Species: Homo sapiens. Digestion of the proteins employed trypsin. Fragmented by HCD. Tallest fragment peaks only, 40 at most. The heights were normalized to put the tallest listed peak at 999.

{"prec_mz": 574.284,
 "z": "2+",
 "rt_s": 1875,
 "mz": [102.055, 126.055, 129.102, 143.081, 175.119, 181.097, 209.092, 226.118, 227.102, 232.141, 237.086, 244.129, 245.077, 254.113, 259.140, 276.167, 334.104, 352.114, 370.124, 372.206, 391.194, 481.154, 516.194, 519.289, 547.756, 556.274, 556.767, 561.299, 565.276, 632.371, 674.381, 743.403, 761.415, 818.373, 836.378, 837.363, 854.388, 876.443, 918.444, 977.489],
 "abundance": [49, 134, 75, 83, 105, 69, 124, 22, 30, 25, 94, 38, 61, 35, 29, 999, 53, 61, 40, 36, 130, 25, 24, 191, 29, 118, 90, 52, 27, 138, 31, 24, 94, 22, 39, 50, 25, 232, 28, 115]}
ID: [Acetyl]-QTDEIKDTR
Estimated confidence: 99%
Chemical formula: C46H78N14O20
Matched intensity: 68%
Source protein: Alpha-S1-casein (CSN1S1, P47710)
Residues: 60-68
Species: Homo sapiens
Peak assignments:
102.055: E immonium
143.081: a1
175.119: y1
244.129: a2
245.077: internal DE
254.113: b2-H2O
259.140: y2-NH3
276.167: y2
370.124: b3-NH3
372.206: y6-H2O++
391.194: y3
516.194: b4
519.289: y4
565.276: parent-H2O++
632.371: y5
743.403: y6-H2O
761.415: y6
854.388: b7-H2O
876.443: y7
977.489: y8